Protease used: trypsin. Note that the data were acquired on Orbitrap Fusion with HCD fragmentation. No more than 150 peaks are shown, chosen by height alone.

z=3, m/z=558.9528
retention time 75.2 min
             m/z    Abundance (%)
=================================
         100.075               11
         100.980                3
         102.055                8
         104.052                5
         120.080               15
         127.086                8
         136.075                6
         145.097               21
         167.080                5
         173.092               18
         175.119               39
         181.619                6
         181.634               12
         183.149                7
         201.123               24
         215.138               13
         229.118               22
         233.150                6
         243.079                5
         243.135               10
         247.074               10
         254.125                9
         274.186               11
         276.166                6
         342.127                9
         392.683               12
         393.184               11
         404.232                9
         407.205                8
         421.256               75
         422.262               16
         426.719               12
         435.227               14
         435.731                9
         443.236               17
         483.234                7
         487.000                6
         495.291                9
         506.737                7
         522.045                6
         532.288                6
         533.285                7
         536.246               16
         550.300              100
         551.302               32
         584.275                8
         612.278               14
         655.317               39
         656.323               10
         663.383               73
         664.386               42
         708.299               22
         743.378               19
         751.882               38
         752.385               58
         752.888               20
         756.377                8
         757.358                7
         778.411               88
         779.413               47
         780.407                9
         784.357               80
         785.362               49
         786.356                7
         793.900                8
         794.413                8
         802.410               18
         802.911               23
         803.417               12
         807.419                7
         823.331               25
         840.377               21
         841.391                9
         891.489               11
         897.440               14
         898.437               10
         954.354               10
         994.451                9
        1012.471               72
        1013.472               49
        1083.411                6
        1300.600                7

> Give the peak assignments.
175.119 [y1], 274.186 [y2], 421.256 [y3], 550.300 [y4], 663.383 [y5], 778.411 [y6], 891.489 [y7], 751.882 [y12(2+)], 802.410 [y13(2+)], 173.092 [b2], 443.236 [b4], 655.317 [b6], 784.357 [b7], 392.683 [b7(2+)], 897.440 [b8], 1012.471 [b9], 506.737 [b9(2+)], 404.232 [y3-NH3], 532.288 [y4-H2O], 743.378 [y12-NH3(2+)], 793.900 [y13-NH3(2+)], 994.451 [b9-H2O], 145.097 [a2], 201.123 [LD-CO internal], 215.138 [EL-CO internal], 229.118 [LD internal], 243.135 [EL internal], 342.127 [PDE internal], 483.234 [NRPD internal], 102.055 [imm E], 120.080 [imm F], 393.184 [b7(2+) M+1], 422.262 [y3 M+1], 551.302 [y4 M+1], 656.323 [b6 M+1], 664.386 [y5 M+1], 752.385 [y12(2+) M+1], 752.888 [y12(2+) M+2], 779.413 [y6 M+1], 785.362 [b7 M+1], 802.911 [y13(2+) M+1], 803.417 [y13(2+) M+2], 898.437 [b8 M+1], 1013.472 [b9 M+1]

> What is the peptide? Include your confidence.
#1 ATNRPDELDLEFVR (99%)